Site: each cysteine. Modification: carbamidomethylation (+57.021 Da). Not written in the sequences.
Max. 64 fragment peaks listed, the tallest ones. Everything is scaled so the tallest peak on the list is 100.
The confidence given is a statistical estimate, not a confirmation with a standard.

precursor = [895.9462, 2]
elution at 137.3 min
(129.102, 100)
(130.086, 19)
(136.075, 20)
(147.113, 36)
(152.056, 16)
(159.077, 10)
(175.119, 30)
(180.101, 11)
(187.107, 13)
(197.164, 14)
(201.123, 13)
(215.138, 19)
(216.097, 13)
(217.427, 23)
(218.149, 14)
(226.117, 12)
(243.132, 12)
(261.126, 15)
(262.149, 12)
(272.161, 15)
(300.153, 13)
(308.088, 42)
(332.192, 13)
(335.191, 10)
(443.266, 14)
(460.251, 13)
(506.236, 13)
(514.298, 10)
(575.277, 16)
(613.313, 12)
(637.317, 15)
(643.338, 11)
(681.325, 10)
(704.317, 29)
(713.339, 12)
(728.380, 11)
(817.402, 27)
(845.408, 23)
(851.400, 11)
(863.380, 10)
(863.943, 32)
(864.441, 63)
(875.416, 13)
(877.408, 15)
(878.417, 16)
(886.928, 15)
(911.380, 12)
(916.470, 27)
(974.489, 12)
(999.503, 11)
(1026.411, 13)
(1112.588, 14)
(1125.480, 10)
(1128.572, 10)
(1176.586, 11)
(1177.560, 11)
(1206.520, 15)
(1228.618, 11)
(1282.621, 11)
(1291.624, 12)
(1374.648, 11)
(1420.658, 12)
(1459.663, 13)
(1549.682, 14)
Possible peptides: {"KIEEDLM(ox)VIEDQNAK": "almost certain"}
Modifications: oxidation on M7
Formula: C75H127N19O29S
Error: +0.6 ppm
Intensity explained: 45%
Backbone bonds with an ion: 12 of 14
Source protein: Myosin-9a isoform X1 (myh9a, A0A8M2BD16)
Protein positions: 979-993
Organism: Danio rerio
Order not shown by the fragments: K1-E3
Annotated peaks:
| m/z | ion |
|---|---|
| 129.102 | y1-H2O |
| 130.086 | y1-NH3 |
| 147.113 | y1 |
| 201.123 | y2-NH3 |
| 218.149 | y2 |
| 332.192 | y3 |
| 460.251 | y4 |
| 575.277 | y5 |
| 704.317 | y6 |
| 728.380 | b6 |
| 817.402 | y7 |
| 863.943 | prec-CH4SO²⁺ |
| 864.441 | prec-CH4SO²⁺ isotope |
| 875.416 | b7 |
| 916.470 | y8 |
| 974.489 | b8 |
| 999.503 | y9-CH4SO |
| 1112.588 | y10-CH4SO |
| 1176.586 | y10 |
| 1291.624 | y11 |
| 1420.658 | y12 |

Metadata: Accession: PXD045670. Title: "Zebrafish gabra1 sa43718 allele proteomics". Species of origin: Danio rerio. Conditions of this sample: material: whole brain homogenate. The peptides result from digestion with trypsin. The mass spectrometer was Q Exactive.